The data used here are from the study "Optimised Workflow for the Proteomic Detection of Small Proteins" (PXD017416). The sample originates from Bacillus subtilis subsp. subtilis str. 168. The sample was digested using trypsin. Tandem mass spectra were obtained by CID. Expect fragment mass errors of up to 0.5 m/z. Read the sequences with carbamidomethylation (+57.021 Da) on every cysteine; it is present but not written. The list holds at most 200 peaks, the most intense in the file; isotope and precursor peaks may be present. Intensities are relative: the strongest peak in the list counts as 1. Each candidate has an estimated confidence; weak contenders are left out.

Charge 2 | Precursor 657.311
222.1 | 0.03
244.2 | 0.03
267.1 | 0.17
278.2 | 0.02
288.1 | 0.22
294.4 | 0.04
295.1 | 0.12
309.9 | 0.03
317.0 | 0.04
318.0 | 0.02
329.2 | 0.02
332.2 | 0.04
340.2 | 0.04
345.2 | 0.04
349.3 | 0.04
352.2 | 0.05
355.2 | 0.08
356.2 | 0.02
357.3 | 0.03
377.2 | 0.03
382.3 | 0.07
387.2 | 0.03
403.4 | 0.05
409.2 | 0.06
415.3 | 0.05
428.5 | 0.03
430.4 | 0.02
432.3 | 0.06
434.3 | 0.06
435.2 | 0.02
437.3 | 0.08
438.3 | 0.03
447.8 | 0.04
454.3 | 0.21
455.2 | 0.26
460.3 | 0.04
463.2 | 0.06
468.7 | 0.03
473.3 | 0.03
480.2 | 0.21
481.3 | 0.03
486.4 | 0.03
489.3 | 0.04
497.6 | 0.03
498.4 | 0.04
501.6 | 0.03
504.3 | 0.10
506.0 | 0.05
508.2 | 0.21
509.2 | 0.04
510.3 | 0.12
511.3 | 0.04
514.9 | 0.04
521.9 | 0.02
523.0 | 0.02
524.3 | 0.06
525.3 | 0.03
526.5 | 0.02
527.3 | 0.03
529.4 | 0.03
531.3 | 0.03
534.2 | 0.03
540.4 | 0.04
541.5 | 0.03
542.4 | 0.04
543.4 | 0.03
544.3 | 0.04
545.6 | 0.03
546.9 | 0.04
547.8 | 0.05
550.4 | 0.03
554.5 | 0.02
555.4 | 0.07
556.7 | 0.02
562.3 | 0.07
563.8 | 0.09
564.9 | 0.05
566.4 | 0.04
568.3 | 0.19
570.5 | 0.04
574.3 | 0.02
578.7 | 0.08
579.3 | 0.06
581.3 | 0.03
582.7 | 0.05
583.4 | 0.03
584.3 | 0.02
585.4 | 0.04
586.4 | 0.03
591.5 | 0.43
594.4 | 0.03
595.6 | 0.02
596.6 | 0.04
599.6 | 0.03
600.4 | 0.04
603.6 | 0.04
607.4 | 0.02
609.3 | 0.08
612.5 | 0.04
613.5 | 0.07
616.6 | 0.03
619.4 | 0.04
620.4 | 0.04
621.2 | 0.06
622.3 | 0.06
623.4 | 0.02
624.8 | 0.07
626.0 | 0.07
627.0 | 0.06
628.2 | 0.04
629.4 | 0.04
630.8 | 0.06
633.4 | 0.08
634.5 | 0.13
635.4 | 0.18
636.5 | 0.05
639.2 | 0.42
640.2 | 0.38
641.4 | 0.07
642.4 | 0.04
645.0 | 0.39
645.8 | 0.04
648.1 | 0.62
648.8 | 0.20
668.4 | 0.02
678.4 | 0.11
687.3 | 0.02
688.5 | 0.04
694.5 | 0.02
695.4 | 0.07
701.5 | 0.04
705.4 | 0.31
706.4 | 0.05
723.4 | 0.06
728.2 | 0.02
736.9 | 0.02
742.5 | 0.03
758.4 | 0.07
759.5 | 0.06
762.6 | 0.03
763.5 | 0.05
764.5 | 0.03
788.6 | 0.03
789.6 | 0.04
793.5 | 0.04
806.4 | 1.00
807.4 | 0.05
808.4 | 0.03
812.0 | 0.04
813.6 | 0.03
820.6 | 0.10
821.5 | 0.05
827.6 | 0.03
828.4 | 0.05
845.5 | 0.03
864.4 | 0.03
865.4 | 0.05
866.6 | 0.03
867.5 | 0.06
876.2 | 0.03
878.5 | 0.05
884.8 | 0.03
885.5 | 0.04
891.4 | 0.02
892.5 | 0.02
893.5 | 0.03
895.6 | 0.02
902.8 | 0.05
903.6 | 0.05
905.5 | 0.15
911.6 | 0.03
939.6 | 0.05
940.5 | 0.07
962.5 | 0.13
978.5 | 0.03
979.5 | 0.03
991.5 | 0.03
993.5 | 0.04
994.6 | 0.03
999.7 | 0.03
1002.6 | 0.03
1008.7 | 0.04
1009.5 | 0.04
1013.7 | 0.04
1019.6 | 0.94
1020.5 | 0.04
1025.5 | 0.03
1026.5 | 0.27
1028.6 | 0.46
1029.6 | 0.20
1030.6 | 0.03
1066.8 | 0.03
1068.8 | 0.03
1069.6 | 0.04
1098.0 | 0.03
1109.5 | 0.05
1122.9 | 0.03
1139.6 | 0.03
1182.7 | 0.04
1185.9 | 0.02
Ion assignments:
288.1,y2
504.3,y4
591.5,y5
705.4,y6
806.4,y7
905.5,y8
962.5,y9
1019.6,y10
510.3,y10++
295.1,b2
352.2,b3
409.2,b4
508.2,b5
609.3,b6
723.4,b7
1026.5,b10
1139.6,b11
267.1,a2
480.2,a5
648.1,prec-H2O++
509.2,b5 isotope
706.4,y6 isotope
807.4,y7 isotope
1020.5,y10 isotope
Call: MYGGVTNSTDLR, 99%
Mods: none; Share of listed intensity explained: 36%; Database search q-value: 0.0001; Protein match: Nitrite reductase [NAD(P)H] (nasD, P42435); Precursor neutral mass: 1312.607 Da